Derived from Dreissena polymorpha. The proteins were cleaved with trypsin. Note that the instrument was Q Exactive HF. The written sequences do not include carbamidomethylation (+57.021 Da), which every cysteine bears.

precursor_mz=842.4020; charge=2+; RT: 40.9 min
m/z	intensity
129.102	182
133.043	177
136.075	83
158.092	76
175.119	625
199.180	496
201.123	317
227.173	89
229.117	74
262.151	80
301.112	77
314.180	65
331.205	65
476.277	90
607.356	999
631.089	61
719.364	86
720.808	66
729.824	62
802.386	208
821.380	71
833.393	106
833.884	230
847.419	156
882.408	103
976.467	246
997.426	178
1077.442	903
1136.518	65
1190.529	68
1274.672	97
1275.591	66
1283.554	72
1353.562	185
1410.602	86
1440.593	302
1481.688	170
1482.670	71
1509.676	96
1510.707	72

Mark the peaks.
C(cam) immonium (133.04) | Y immonium (136.08) | y1-NH3 (158.09) | y1 (175.12) | a2 (199.18) | int. IS (201.12) | b2 (227.17) | y3-NH3 (314.18) | y3 (331.21) | y5 (607.36) | y12-NH3(2+) (720.81) | b7 (802.39) | precursor-H2O(2+) (833.39) | precursor-NH3(2+) (833.88) | y7 (882.41) | y8 (997.43) | b9 (1077.44) | y9-NH3 (1136.52) | b10 (1190.53) | y11-NH3 (1353.56) | b12 (1410.60) | y12-NH3 (1440.59) | a13 (1481.69) | b13 (1509.68)

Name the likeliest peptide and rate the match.
IISGCRDCDIYGVR
Posterior probability: 99%
Further peaks fit a co-eluting peptide: DLDDTM[+15.9949]EQNETLSR/2 at m/z 841.86, with b2 (229.12) | y2 (262.15) | y4 (476.28) | y6 (719.36) | y7 (847.42) | y8 (976.47)